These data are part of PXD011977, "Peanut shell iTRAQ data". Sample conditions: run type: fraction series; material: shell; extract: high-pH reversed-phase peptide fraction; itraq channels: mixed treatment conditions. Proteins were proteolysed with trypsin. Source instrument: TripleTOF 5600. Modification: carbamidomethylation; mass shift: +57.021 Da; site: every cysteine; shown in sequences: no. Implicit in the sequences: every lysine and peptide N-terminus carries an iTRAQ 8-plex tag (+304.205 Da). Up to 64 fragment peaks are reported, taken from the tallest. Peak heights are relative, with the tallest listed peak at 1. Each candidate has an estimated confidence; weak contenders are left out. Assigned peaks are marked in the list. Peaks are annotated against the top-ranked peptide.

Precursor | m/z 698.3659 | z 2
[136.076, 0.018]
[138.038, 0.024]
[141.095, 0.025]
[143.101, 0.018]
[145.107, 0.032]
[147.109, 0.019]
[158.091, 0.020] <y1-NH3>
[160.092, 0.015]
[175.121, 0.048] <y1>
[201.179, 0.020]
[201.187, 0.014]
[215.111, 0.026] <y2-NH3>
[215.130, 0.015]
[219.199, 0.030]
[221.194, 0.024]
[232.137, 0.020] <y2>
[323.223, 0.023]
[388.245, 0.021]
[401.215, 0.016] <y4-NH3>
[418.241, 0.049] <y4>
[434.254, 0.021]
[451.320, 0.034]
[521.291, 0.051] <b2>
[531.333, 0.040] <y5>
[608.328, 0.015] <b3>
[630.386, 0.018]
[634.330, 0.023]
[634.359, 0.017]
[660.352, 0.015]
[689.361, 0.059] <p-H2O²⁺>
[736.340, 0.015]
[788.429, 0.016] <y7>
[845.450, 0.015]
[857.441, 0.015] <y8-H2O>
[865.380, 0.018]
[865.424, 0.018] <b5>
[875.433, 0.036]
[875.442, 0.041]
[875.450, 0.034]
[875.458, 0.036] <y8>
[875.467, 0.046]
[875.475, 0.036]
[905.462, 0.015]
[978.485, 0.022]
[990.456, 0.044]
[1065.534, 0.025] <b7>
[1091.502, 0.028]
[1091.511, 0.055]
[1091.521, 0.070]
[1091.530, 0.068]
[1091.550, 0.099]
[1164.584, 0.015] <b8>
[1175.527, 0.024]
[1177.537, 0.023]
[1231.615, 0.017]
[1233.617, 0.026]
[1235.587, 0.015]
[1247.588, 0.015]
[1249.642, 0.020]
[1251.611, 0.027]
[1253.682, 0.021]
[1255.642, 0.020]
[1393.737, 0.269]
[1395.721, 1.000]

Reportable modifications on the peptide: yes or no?
No modifications to list.

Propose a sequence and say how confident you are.
1) TDSQEISVGR, 0.99

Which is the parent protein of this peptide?
Legume lectin domain-containing protein (Ahy_A09g041451, A0A445BCT0), residues 61 to 70.